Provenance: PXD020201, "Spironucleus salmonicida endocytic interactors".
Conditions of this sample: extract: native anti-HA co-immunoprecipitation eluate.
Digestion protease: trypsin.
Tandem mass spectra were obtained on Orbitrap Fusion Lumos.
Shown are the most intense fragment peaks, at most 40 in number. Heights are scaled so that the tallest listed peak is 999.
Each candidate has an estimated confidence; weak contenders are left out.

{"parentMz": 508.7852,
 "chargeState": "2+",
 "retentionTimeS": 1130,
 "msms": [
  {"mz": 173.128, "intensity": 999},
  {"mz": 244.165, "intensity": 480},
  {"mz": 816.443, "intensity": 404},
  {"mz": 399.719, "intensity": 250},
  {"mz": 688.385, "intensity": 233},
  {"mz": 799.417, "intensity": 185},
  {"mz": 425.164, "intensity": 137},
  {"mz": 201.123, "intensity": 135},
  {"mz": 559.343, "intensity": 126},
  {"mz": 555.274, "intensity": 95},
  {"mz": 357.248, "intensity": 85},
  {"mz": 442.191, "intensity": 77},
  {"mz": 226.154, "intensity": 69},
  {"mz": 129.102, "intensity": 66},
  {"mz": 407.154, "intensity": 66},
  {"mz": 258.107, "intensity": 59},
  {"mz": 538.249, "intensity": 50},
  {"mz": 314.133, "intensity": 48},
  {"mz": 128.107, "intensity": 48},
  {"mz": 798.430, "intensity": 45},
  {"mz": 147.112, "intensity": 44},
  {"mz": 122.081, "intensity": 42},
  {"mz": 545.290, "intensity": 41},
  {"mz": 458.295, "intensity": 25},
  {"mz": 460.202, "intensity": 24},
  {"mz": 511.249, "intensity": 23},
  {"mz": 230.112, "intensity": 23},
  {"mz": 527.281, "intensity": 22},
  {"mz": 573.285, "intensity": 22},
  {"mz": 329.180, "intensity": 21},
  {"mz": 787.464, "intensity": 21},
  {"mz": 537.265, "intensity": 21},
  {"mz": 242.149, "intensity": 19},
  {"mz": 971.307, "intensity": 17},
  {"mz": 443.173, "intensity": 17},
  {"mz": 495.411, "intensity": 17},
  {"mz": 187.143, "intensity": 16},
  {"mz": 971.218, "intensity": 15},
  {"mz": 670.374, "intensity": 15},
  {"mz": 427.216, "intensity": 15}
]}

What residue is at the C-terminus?
K = lysine.

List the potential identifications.
SIQETTLPK
Match confidence: high

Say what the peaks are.
147.112: y1 | 244.165: y2 | 357.248: y3 | 458.295: y4 | 559.343: y5 | 688.385: y6 | 816.443: y7 | 201.123: b2 | 329.180: b3 | 129.102: y1-H2O | 226.154: y2-H2O | 670.374: y6-H2O | 798.430: y7-H2O | 799.417: y7-NH3 | 399.719: y7-H2O 2+ | 173.128: a2 | 230.112: int QE-CO | 242.149: int IQ | 258.107: int QE | 460.202: int QETT

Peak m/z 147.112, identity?
m/z 147.112 is identified as y1, representing the last residue (K), charge 1+.

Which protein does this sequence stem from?
RNA binding protein (SS50377_15718, V6LJ84), residues 337 to 345.